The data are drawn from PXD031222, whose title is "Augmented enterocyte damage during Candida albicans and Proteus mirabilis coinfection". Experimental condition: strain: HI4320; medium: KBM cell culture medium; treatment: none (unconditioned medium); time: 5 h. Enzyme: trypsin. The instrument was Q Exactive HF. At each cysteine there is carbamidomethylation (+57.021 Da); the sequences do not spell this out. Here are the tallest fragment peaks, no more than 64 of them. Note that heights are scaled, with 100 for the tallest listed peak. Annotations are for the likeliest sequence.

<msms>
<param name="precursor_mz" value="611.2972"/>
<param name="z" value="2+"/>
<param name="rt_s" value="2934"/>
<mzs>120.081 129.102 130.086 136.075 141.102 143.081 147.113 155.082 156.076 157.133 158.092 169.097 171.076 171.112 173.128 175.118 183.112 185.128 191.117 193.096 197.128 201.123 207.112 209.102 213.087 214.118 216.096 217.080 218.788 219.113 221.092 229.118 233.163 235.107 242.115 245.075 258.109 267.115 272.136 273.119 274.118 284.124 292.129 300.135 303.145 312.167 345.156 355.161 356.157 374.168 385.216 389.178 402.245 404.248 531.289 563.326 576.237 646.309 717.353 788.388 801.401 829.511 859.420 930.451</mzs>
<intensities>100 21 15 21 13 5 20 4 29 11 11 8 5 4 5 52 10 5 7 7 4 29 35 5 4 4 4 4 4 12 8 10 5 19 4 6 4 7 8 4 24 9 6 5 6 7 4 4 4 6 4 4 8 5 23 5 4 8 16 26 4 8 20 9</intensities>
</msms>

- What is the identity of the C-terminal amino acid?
  Residue: arginine (R).

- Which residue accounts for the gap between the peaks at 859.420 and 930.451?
  A gap of 71.031 fits alanine (A), residue mass 71.037.

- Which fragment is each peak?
  y1 175.118, y3 402.245, y4 531.289, y5 646.309, y6 717.353, y7 788.388, y8 859.420, y9 930.451, b3 292.129, y1-NH3 158.092, y2-NH3 272.136, y3-NH3 385.216, b3-H2O 274.118, b4-H2O 345.156, internal AA 143.081, internal FA-CO 191.117, internal SF-CO 207.112, internal AAA 214.118, internal DE-CO 217.080, internal FA 219.113, internal SF 235.107, internal DE 245.075, internal AAD 258.109, imm(F) 120.081

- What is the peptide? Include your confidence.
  {"GSFAAAADELNR": "99%"}

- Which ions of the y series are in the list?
  y1, y3, y4, y5, y6, y7, y8 and y9.

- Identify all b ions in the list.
  b3.

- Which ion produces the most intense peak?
  For m/z 120.081, the assignment is imm(F): the immonium ion of phenylalanine.